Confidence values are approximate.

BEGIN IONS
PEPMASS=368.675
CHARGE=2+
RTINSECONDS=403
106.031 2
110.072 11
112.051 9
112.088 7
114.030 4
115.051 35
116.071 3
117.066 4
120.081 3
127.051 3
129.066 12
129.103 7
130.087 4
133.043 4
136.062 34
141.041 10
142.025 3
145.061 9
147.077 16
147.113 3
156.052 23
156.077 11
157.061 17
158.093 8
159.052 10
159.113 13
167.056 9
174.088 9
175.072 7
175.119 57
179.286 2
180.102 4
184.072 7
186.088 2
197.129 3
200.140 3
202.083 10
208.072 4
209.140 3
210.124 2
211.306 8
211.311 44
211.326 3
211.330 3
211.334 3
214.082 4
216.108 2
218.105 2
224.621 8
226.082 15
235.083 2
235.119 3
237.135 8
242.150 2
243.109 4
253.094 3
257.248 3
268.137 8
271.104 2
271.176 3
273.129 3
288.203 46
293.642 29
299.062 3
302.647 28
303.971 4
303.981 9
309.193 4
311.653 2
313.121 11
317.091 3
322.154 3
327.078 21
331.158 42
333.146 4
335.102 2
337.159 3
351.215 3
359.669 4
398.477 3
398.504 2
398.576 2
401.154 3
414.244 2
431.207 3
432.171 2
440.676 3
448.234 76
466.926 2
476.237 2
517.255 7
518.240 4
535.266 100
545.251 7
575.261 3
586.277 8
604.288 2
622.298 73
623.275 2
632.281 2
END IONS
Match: GGSSC[+57.0215]LR (0.95)
Calculated monoisotopic mass: 735.3334 Da | Cleavages seen: 5 of 6 | Organism: Mus musculus | Observed mass: 735.335 Da
Peak assignments: 112.088 (R-NH3 immonium), 115.051 (b2), 117.066 (int(GS-CO)), 127.051 (int(GS-H2O)), 133.043 (C(cam) immonium), 145.061 (int(GS)), 147.077 (int(SS-CO)), 157.061 (int(SS-H2O)), 158.093 (y1-NH3), 174.088 (a3), 175.072 (int(SS)), 175.119 (y1), 184.072 (b3-H2O), 202.083 (b3), 268.137 (y4++), 271.104 (b4-H2O), 271.176 (y2-NH3), 288.203 (y2), 302.647 (y5-H2O++), 311.653 (y5++), 317.091 (int(SSC[+57.0215]-H2O)), 331.158 (y6-H2O++), 335.102 (int(SSC[+57.0215])), 359.669 (p-H2O++), 431.207 (y3-NH3), 448.234 (y3), 517.255 (y4-H2O), 518.240 (y4-NH3), 535.266 (y4), 604.288 (y5-H2O), 622.298 (y5)

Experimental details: organism=Mus musculus. Recorded for this sample: material: brain hemisphere dissociated cells; genotype: wild type (R6/2 littermate); treatment: UV cross-linked (254 nm); extract: oligo(dT) pull-down of RNA-bound peptides; method: Q Exactive HF, C18 nanoLC, DDA. The proteins were cleaved with trypsin. Fragment ions were generated by HCD.